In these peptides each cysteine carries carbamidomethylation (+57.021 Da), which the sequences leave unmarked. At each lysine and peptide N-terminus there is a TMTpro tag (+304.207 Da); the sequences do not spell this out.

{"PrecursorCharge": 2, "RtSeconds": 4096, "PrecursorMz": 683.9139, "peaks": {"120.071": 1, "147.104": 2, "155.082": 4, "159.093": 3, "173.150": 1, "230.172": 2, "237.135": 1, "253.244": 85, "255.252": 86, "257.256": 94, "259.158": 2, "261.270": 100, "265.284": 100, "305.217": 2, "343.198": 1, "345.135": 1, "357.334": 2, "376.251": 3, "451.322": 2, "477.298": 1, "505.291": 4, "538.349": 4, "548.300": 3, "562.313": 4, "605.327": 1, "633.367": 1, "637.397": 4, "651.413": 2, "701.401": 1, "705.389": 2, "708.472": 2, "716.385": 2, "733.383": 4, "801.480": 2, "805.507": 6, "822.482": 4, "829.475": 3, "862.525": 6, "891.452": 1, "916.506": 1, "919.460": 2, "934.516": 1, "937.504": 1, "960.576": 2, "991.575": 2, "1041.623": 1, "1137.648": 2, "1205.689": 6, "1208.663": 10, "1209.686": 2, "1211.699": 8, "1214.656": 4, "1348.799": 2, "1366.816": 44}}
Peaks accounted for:
451.322	y1 +K
538.349	y2 +S
805.507	y5 +PGL
862.525	y6 +G
991.575	y7 +E
376.251	b1 +A
505.291	b2 +E
562.313	b3 +G
716.385	b5 +PG
829.475	b6 +L
916.506	b7 +S
477.298	a2
801.480	a6
1366.816	p
Interpretation: AEGPGLSK
ID confidence: very likely
PTMs: only the fixed ones
Calculated monoisotopic mass: 1365.8113 Da
Mass error: +1.4 ppm
Bonds covered: 6 of 7
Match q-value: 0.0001
Order not shown by the fragments: P4-G5

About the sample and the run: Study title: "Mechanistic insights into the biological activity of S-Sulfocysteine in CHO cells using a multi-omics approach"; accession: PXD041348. Biological source: Cricetulus griseus. Sample conditions: run type: fraction series; strain: CHO-K1 GS; material: cells; extract: tryptic peptides, high pH reversed-phase fraction; fraction: fraction 3. The digestion used trypsin. Instrument of acquisition: timsTOF Pro.